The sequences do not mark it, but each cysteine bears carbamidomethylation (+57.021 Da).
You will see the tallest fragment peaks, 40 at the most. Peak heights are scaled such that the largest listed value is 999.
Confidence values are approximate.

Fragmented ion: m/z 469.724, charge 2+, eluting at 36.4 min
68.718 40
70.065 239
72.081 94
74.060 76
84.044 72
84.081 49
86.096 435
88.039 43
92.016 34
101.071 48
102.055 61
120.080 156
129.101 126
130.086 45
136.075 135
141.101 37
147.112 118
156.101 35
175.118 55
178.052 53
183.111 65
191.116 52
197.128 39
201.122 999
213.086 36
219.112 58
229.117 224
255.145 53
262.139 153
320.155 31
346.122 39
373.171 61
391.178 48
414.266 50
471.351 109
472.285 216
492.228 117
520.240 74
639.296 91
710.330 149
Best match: DLAFTEDK
Confidence: secure, 99%
Chemical formula: C41H63N9O16
Monoisotopic mass: 937.4393 Da
Bond coverage: 6 of 7
Neutral mass: 937.433 Da
What each peak is: 74.060 (imm T), 84.044 (imm E-H2O), 84.081 (imm K-NH3), 86.096 (imm L/I), 88.039 (a1), 102.055 (imm E), 120.080 (imm F), 129.101 (y1-H2O), 130.086 (y1-NH3), 147.112 (y1), 191.116 (int(AF-CO)), 201.122 (a2), 219.112 (int(AF)), 229.117 (b2), 262.139 (y2), 320.155 (y5^2), 346.122 (int(TED)), 373.171 (y3-H2O), 391.178 (y3), 492.228 (y4), 639.296 (y5), 710.330 (y6)

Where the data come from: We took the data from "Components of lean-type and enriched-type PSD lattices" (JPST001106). The sample: organism: Rattus norvegicus. Digestion of the proteins employed trypsin. Data were collected with HCD fragmentation on Q Exactive.